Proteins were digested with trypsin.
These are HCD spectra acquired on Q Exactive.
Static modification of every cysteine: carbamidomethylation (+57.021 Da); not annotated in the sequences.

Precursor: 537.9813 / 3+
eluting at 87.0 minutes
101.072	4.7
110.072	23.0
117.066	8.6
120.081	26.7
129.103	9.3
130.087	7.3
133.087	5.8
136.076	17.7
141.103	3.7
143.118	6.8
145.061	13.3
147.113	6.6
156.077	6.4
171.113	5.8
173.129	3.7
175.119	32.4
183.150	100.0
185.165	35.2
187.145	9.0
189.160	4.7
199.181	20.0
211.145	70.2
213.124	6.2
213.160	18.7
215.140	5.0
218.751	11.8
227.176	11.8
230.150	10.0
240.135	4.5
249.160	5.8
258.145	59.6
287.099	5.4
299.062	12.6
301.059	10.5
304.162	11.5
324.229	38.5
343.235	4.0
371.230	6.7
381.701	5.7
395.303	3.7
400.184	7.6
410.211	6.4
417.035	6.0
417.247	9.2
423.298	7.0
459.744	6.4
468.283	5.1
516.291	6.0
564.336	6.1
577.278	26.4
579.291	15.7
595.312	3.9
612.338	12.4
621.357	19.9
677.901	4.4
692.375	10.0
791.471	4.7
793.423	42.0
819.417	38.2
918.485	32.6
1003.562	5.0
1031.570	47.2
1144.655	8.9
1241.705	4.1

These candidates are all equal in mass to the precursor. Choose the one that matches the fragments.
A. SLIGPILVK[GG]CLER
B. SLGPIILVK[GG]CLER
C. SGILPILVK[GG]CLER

SGILPILVK[GG]CLER, listed as C. Looking at matched b and y ions, we get 15 for A, 14 for B and 18 for C.

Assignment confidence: 0.99
Annotation: 175.119: y1, 304.162: y2, 417.247: y3, 577.278: y4, 819.417: y5, 410.211: y5 2+, 918.485: y6, 459.744: y6 2+, 1031.570: y7, 516.291: y7 2+, 1144.655: y8, 1241.705: y9, 621.357: y9 2+, 677.901: y10 2+, 145.061: b2, 258.145: b3, 371.230: b4, 468.283: b5, 240.135: b3-H2O, 117.066: a2, 230.150: a3, 343.235: a4, 324.229: int(ILP), 423.298: int(PILV)